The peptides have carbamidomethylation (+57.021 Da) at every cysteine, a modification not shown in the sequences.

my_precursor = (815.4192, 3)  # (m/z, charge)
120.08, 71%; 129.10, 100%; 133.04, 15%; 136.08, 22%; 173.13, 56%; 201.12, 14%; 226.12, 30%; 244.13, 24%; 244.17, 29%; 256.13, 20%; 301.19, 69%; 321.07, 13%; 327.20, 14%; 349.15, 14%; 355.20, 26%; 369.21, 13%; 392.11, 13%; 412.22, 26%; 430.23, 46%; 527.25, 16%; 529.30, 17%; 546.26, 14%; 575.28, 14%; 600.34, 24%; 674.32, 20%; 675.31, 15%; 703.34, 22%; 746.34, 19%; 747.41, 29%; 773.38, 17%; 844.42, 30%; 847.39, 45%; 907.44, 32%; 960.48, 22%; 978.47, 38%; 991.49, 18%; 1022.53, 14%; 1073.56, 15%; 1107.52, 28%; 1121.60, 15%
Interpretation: QTEAENNTLKLELITAEAEGNR (probable, 90%)
Share of listed intensity explained: 12%
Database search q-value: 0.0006
Protein match: Testis-specific gene 10 protein (Tsga10, Q6NY15)
Position in protein: 433-454
Residues the ladder does not order: Q1-E12, A18-R22
Explained peaks: 546.26 = y5+, 675.31 = y6+, 746.34 = y7+, 847.39 = y8+, 960.48 = y9+, 1073.56 = y10+

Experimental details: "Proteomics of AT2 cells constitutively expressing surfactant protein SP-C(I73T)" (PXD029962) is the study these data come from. The sample material stems from Mus musculus. The sample: strain: C57BL/6J; material: isolated lung alveolar type 2 cells; genotype: Sftpc I73T knock-in with Emc3 deletion in AT2 cells (I73T/CreERT;Emc3 flox/flox). Digestion protease: trypsin. The measurements used Q Exactive HF as the mass spectrometer and HCD for fragmentation.